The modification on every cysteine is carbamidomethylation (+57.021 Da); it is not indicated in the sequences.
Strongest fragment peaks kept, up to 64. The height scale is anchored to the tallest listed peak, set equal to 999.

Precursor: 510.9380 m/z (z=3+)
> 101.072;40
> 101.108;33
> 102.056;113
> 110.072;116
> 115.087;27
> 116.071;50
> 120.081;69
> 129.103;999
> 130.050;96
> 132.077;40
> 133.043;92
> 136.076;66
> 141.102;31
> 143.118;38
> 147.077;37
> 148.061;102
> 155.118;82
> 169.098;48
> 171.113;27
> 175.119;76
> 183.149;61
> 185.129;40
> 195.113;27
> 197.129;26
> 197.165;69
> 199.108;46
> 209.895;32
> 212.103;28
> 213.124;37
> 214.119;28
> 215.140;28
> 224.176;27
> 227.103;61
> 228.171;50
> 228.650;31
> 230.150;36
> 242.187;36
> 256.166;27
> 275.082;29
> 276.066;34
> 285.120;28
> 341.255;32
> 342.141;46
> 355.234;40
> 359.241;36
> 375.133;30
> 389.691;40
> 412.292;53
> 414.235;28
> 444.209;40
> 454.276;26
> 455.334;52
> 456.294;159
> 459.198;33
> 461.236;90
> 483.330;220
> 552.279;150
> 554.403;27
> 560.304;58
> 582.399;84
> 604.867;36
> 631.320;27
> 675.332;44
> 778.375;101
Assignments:
ion	m/z
y1 +E	148.061
y4 +KAN	461.236
y5 +V	560.304
y6 +D	675.332
b2 +KV	228.171
b3 +L	341.255
b4 +A	412.292
b5 +A	483.330
b6 +V	582.399
y1-H2O	130.050
y4-NH3	444.209
a1	101.108
a5	455.334
a6	554.403
int. LAA	256.166
int. VLAA	355.234
int. CDV	375.133
int. DVKA	414.235
Imm-E	102.056
Imm-C(cam)	133.043
Best candidate: KVLAAVNCDVKANE 99%
Elemental formula: C64H111N19O22S | Calculated mass: 1529.7872 Da | Bond coverage: 9 of 13 | Order not fixed by the main ion series: K1-V2, N7-C8, K11-N13

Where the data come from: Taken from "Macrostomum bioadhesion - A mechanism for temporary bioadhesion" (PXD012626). Sample: Macrostomum lignano. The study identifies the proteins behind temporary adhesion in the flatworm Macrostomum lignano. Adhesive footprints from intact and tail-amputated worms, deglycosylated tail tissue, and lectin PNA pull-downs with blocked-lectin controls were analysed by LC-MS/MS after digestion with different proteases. Conditions of this sample: strain: DV1; material: tail tissue; extract: deglycosylated. Protease: Lys-N. For these measurements the instrument was Q Exactive and fragmentation was done by HCD.